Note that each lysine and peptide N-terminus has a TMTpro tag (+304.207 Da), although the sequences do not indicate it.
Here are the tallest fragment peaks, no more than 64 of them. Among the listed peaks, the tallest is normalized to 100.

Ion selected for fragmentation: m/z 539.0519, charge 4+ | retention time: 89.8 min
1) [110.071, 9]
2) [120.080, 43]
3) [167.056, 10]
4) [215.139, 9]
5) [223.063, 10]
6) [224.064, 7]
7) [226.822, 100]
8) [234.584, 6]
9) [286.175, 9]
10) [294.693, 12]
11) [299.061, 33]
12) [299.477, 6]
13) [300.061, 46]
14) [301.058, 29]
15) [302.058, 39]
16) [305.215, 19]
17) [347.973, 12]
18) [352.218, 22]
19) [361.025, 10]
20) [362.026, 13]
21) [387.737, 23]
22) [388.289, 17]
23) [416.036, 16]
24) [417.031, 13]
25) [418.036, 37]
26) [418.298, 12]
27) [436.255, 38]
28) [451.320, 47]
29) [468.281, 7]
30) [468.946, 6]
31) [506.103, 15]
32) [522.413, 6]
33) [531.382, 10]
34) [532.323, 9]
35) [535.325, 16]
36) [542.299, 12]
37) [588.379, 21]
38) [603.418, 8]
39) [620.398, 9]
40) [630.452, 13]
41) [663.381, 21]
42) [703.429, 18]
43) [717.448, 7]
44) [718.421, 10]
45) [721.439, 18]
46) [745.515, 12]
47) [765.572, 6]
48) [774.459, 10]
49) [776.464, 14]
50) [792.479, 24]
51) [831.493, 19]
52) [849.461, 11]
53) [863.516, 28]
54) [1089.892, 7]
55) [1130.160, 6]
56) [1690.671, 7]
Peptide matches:
1) MVQLFFPDPWHK (99%)
PTMs: only the fixed ones; Precursor mass error: -0.2 ppm; Share of listed intensity explained: 29%; Bonds covered: 8 of 11; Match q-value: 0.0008; Neutral mass: 2152.178 Da; Residues whose order the peaks leave open: P7-P9
Peak assignments:
1) [110.071, 9] [H immonium]
2) [120.080, 43] [F immonium]
3) [167.056, 10] [?]
4) [215.139, 9] [?]
5) [223.063, 10] [?]
6) [224.064, 7] [?]
7) [226.822, 100] [?]
8) [234.584, 6] [?]
9) [286.175, 9] [?]
10) [294.693, 12] [y(2)++]
11) [299.061, 33] [?]
12) [299.477, 6] [?]
13) [300.061, 46] [?]
14) [301.058, 29] [?]
15) [302.058, 39] [?]
16) [305.215, 19] [intact tag]
17) [347.973, 12] [?]
18) [352.218, 22] [?]
19) [361.025, 10] [?]
20) [362.026, 13] [?]
21) [387.737, 23] [y(3)++]
22) [388.289, 17] [?]
23) [416.036, 16] [?]
24) [417.031, 13] [?]
25) [418.036, 37] [?]
26) [418.298, 12] [?]
27) [436.255, 38] [b(1)+]
28) [451.320, 47] [y(1)+]
29) [468.281, 7] [?]
30) [468.946, 6] [?]
31) [506.103, 15] [?]
32) [522.413, 6] [?]
33) [531.382, 10] [?]
34) [532.323, 9] [?]
35) [535.325, 16] [b(2)+]
36) [542.299, 12] [y(6)++]
37) [588.379, 21] [y(2)+]
38) [603.418, 8] [?]
39) [620.398, 9] [?]
40) [630.452, 13] [?]
41) [663.381, 21] [b(3)+]
42) [703.429, 18] [?]
43) [717.448, 7] [?]
44) [718.421, 10] [?]
45) [721.439, 18] [?]
46) [745.515, 12] [?]
47) [765.572, 6] [?]
48) [774.459, 10] [y(3)+]
49) [776.464, 14] [b(4)+]
50) [792.479, 24] [?]
51) [831.493, 19] [?]
52) [849.461, 11] [?]
53) [863.516, 28] [?]
54) [1089.892, 7] [?]
55) [1130.160, 6] [?]
56) [1690.671, 7] [?]

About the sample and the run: The proteins were cleaved with trypsin. Recorded on Orbitrap Fusion Lumos.